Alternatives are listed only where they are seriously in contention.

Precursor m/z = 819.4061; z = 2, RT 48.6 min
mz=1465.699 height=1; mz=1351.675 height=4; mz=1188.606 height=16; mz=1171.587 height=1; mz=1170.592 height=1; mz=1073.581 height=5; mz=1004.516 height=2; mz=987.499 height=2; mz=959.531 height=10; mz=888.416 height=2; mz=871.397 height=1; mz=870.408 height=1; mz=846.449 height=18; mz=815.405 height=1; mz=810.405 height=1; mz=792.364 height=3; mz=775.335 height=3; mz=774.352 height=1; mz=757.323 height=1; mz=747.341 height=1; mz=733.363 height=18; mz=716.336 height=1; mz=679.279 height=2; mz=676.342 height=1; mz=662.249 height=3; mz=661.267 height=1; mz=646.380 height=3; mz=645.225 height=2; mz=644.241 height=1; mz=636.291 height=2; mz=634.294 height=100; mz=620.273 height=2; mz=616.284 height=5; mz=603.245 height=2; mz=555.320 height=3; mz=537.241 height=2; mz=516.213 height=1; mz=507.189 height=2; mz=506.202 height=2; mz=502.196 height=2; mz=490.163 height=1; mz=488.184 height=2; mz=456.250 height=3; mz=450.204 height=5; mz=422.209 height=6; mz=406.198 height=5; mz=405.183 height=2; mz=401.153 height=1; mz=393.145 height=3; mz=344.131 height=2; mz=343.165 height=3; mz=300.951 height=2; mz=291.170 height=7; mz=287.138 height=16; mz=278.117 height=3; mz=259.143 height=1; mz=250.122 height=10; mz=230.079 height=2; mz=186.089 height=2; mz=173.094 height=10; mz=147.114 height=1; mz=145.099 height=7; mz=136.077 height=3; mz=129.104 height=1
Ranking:
1) TANYN(deam)NILVPMDGSK (0.98)
Mods: deamidation on N5
Intensity explained: 91%
Cleavages seen: 12 of 14
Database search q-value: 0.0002
Protein match: Universal stress protein (KII88_08655, A0AB35G1F1)
Residues: 2-16
Organism: Leuconostoc gelidum
Observed mass: 1636.798 Da
Fragment annotation: 129.104 [y1-H2O], 136.077 [Imm-Y], 145.099 [a2], 147.114 [y1], 173.094 [b2], 186.089 [int(AN)], 230.079 [int(N(deam)N)], 250.122 [int(NY-CO)], 259.143 [a3], 278.117 [int(NY)], 287.138 [b3], 291.170 [y3], 343.165 [int(N(deam)NI)], 344.131 [int(PMD)], 393.145 [int(NYN(deam))], 401.153 [int(PMDG)], 406.198 [y4], 422.209 [a4], 450.204 [b4], 456.250 [int(N(deam)NIL)], 488.184 [int(PMDGS)], 507.189 [int(NYN(deam)N)], 537.241 [y5], 616.284 [y6-H2O], 634.294 [y6], 661.267 [b6-H2O], 662.249 [b6-NH3], 676.342 [y12++], 679.279 [b6], 716.336 [y7-NH3], 733.363 [y7], 774.352 [b7-H2O], 775.335 [b7-NH3], 792.364 [b7], 810.405 [parent-H2O++], 846.449 [y8], 888.416 [b8-NH3], 959.531 [y9], 987.499 [b9-NH3], 1004.516 [b9], 1073.581 [y10], 1170.592 [y11-H2O], 1171.587 [y11-NH3], 1188.606 [y11], 1351.675 [y12]

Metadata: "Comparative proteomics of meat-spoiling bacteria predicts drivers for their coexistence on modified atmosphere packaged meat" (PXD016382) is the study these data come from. Sample conditions: material: bacterial cells; medium: meat simulation medium; time: exponential growth phase. Digestion of the proteins employed trypsin. For these measurements the instrument was Q Exactive HF-X and fragmentation was done by HCD.